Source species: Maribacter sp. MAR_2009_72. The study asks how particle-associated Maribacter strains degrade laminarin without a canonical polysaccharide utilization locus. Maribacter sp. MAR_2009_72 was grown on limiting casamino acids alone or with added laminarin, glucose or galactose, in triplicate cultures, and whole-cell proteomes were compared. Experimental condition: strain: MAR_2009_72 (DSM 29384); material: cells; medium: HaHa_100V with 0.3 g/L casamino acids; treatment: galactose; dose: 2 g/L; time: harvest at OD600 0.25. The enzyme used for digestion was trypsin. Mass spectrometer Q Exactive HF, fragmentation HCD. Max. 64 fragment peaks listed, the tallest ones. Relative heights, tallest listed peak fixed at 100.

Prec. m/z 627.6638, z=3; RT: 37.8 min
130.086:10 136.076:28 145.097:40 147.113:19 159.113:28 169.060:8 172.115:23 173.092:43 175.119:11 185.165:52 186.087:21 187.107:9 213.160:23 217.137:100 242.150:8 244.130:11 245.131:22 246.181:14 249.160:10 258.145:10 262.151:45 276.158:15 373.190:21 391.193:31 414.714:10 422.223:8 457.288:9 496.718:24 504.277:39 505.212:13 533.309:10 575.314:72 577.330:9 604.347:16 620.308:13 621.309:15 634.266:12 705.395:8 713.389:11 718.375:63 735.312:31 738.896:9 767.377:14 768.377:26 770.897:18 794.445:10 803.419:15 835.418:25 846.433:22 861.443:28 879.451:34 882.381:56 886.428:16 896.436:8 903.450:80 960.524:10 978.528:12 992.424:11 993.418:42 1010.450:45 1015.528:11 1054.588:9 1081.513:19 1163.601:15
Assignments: y1 +R = 175.12; y2 +S = 262.15; y3 +E = 391.19; y4 +L = 504.28; y5 +A = 575.31; y6 +E(me) = 718.38; y7 +Q = 846.43; y8 +G = 903.45; b5 = 533.31; b6 +A = 604.35; b7 +T = 705.40; b9 +SS = 879.45; b10 +V = 978.53; b12 +GQ = 1163.60; y3-H2O = 373.19; y4-NH3++ = 244.13; y7-H2O++ = 414.71; y8-NH3 = 886.43; b9-H2O = 861.44; b10-H2O = 960.52; int(ALG) = 242.15; imm. Y = 136.08
Proposed peptide: KALGYATSSVGQE(me)ALESR
Match probability: 90%
Modifications: methylation on E13; Formula: C80H133N23O29; Calculated mass: 1879.9640 Da; Intensity explained: 39%; Cleavages seen: 12 of 17; Neutral mass: 1879.970 Da